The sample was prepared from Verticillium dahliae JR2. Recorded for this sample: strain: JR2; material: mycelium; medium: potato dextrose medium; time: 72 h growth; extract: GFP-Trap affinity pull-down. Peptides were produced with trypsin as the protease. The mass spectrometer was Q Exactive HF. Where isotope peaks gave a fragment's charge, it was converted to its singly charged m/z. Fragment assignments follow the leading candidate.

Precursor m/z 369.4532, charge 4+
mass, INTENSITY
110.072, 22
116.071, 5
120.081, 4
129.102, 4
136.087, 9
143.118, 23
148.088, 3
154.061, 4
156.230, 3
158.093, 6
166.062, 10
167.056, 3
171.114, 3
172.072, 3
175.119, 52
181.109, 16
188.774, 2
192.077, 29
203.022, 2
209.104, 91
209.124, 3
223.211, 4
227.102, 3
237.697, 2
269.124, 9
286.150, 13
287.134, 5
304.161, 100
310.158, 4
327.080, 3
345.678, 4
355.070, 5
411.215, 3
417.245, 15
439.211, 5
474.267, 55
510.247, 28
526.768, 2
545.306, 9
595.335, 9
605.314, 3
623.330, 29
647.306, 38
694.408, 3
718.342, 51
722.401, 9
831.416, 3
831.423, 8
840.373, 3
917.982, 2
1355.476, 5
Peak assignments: 110.072 imm(H), 120.081 imm(F), 143.118 int VA-CO, 158.093 y1-NH3, 171.114 int VA, 175.119 y1, 181.109 a2, 209.104 b2, 209.124 y3++, 286.150 y2-H2O, 287.134 y2-NH3, 304.161 y2, 417.245 y3, 439.211 int HPFG, 474.267 y4, 510.247 b5, 545.306 y5, 623.330 int PFGHAL, 647.306 b6, 718.342 b7, 831.423 b8
ID: AHPFGHALVAGIER 99%
Elemental formula: C67H103N21O17; Calculated mass: 1473.7841 Da; Bond coverage: 10 of 13; Source protein: 60S ribosomal protein L27 (BJF96_g5048, A0A2J8EWI2); Species: Verticillium dahliae; Neutral mass: 1473.784 Da; Order not fixed by the main ion series: A1-H2, P3-G5